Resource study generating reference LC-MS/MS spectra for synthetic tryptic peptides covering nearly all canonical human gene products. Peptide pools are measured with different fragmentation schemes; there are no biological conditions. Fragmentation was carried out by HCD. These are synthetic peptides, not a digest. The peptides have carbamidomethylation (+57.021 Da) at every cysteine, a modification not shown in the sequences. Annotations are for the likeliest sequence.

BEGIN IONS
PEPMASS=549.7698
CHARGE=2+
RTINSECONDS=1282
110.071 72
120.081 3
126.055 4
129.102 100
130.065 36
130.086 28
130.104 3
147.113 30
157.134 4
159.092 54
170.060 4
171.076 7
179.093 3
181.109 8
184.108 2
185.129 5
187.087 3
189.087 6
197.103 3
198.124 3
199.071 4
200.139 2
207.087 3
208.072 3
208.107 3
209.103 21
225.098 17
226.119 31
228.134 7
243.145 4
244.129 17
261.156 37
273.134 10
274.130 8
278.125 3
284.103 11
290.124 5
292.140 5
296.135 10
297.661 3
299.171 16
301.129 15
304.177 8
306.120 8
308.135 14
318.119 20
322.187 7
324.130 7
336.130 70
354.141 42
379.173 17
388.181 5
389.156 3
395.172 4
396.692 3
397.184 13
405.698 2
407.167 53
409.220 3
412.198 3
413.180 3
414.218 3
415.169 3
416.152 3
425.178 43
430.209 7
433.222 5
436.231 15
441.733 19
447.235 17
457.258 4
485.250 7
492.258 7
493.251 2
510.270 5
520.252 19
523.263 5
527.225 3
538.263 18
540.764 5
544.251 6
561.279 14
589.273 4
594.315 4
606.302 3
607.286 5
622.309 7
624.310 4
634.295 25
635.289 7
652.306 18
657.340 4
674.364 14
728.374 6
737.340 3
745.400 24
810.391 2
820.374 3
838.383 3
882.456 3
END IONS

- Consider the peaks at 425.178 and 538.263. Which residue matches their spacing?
  Peak-to-peak difference 113.085; matches leucine or isoleucine (L/I), residue mass 113.084.

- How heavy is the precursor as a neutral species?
  From (m/z − 1.00728) × 2 we get 1097.525 Da.

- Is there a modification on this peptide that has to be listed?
  No, nothing to report.

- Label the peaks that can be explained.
  110.07 [imm(H)]; 129.10 [y1-H2O]; 130.09 [y1-NH3]; 147.11 [y1]; 157.13 [int. AL-CO]; 159.09 [imm(W)]; 181.11 [int. HA-CO]; 185.13 [int. AL]; 189.09 [a2]; 197.10 [int. SH-CO]; 199.07 [b2-H2O]; 200.14 [int. LN-CO]; 207.09 [int. SH-H2O]; 209.10 [int. HA]; 225.10 [int. SH]; 228.13 [int. LN]; 243.15 [y2-H2O]; 244.13 [y2-NH3]; 261.16 [y2]; 273.13 [int. NW-CO]; 278.13 [int. SHA-H2O]; 296.14 [int. SHA]; 299.17 [int. ALN]; 301.13 [int. NW]; 322.19 [int. HAL]; 336.13 [b3-H2O]; 354.14 [b3]; 397.18 [a4]; 407.17 [b4-H2O]; 409.22 [int. SHAL]; 425.18 [b4]; 430.21 [y3-NH3]; 433.22 [y7-NH3^2+]; 436.23 [int. HALN]; 441.73 [y7^2+]; 447.24 [y3]; 485.25 [y8^2+]; 510.27 [a5]; 520.25 [b5-H2O]; 538.26 [b5]; 540.76 [p-H2O^2+]; 544.25 [y4-NH3]; 561.28 [y4]; 624.31 [a6]; 634.30 [b6-H2O]; 652.31 [b6]; 657.34 [y5-NH3]; 674.36 [y5]; 728.37 [y6-NH3]; 745.40 [y6]; 810.39 [a7]; 820.37 [b7-H2O]; 838.38 [b7]; 882.46 [y7]

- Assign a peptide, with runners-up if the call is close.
  ESHALNWNK
Estimated probability: 0.99
Also possible: -

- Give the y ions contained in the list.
  y1, y2, y3, y4, y5, y6, y7 and y8.

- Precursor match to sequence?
  Calculated m/z 549.7700 implies an error of -0.3 ppm.

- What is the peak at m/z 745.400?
  What appears at m/z 745.400 is y6, namely the last 6 residues (ALNWNK), charge 1+.